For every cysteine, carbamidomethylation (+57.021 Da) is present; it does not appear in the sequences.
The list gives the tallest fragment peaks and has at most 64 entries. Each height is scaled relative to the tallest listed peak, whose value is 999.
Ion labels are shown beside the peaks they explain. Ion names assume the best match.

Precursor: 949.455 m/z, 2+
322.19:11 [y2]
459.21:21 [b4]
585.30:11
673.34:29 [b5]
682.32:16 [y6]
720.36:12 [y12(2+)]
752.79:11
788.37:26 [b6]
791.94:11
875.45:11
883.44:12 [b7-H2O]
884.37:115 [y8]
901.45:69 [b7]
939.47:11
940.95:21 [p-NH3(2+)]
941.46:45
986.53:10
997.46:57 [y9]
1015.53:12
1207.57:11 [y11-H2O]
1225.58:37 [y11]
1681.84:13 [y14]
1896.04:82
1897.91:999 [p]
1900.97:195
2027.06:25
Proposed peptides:
#1 TDLEK(hib)DIISDTSGDFR (90%)
Modifications: hydroxyisobutyrylation on K5
Elemental formula: C80H128N20O33
Explained intensity: 77%
Bonds covered: 8 of 15
Neutral mass: 1896.895 Da
Order taken from the database: T1-D2, L3-E4, S9-D10, T11-D14, F15-R16

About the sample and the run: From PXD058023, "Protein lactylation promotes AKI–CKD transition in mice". Sample origin: Mus musculus. Enzyme used for proteolysis: trypsin. Acquisition instrument: timsTOF Pro. Fragment peaks have been charge-reduced to 1+ wherever their charge could be determined.